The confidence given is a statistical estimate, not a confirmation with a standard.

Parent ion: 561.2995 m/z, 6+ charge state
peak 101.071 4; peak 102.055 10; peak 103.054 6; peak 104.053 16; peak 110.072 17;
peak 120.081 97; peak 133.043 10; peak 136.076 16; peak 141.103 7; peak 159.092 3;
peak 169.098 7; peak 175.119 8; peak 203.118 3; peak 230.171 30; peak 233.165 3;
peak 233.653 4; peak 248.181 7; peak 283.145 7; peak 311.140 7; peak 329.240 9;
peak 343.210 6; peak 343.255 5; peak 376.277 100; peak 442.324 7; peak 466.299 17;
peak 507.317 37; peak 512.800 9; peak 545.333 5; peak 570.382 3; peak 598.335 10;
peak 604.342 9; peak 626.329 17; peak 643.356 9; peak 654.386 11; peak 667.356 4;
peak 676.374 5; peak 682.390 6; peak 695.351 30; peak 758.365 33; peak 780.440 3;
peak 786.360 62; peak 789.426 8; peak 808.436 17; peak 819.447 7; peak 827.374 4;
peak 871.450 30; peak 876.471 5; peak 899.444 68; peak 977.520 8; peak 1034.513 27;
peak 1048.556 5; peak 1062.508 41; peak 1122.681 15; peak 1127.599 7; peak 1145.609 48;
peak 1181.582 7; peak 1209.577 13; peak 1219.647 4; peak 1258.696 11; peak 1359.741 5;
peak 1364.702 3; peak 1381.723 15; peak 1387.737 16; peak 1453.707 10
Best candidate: (tmt)-VHC(cam)C(cam)LYFIPATGHSLRPLDIEFMK(tmt)
Assignment confidence: high
Modifications: a TMT 6/10/11-plex tag on the N-terminus, carbamidomethylation on C3, carbamidomethylation on C4 and a TMT 6/10/11-plex tag on K24 | Precursor mass error: -0.3 ppm | Protein: Septin-9 (SEPTIN9, Q9UHD8) | Species: Homo sapiens | Observed mass: 3361.753 Da | Stretches of unproven order: I8-E21
Assignments:
- 376.277: y1
- 120.081: imm. F
- 899.444: b5
- 786.360: b4
- 1062.508: b6
- 507.317: y2
- 758.365: a4
- 871.450: a5
- 230.171: tag ion
- 1034.513: a6
- 110.072: imm. H
- 466.299: b2
- 626.329: b3
- 104.053: imm. M
- 136.076: imm. Y
- 1209.577: b7
- 654.386: y3
- 598.335: a3
- 133.043: imm. C(cam)
- 102.055: imm. E
- 329.240: b1
- 169.098: int. PA
- 141.103: int. PA-CO
- 311.140: int. YF
- 283.145: int. YF-CO
- 1181.582: a7
- 233.653: b2 2+
- 780.440: y11-H2O 2+

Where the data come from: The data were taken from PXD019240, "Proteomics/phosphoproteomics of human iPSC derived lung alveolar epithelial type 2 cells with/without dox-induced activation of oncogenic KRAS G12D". The sample was taken from Homo sapiens. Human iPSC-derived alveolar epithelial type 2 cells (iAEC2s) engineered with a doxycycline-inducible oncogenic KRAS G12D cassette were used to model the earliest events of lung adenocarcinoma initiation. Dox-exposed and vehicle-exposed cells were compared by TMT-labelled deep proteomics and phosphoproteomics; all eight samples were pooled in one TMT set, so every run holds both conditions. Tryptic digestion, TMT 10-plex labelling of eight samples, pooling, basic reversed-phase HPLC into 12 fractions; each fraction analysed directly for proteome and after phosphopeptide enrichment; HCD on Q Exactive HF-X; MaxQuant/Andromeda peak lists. Cleavage enzyme: trypsin. Which instrument? Q Exactive HF-X. Processing: isotope clusters collapsed and converted to charge 1; other peaks left as measured.